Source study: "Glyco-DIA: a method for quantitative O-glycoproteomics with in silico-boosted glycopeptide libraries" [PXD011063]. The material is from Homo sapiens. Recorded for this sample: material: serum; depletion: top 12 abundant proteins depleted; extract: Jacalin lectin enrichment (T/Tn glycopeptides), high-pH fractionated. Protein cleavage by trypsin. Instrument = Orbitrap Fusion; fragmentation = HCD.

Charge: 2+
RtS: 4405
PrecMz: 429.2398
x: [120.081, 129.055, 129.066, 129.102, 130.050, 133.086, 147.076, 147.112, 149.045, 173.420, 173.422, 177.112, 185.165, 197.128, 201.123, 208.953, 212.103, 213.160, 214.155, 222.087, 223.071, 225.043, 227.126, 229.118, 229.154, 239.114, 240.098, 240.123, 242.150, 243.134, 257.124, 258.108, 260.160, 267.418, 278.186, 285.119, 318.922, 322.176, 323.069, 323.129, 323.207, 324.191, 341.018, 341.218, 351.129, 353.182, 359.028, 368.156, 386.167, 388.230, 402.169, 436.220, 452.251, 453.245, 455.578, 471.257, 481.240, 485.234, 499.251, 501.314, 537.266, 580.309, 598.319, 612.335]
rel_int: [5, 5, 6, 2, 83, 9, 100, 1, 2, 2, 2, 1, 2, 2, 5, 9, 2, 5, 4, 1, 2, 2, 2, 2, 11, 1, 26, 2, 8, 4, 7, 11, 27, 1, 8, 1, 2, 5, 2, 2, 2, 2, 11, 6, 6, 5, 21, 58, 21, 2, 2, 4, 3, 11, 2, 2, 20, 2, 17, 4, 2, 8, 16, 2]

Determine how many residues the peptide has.
7 residues in total.

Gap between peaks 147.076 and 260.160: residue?
The peaks are 113.084 apart, matching leucine or isoleucine (L/I) with residue mass 113.084.

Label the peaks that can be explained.
147.076 [y1] | 260.160 [y2] | 258.108 [b2] | 386.167 [b3] | 499.251 [b4] | 598.319 [b5] | 129.066 [y1-H2O] | 130.050 [y1-NH3] | 242.150 [y2-H2O] | 243.134 [y2-NH3] | 341.218 [y3-H2O] | 240.098 [b2-H2O] | 368.156 [b3-H2O] | 481.240 [b4-H2O] | 580.309 [b5-H2O] | 471.257 [a4] | 185.165 [int IV-CO] | 213.160 [int IV] | 257.124 [int QQ]

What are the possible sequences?
EQQIVIQ (fairly confident, 95%)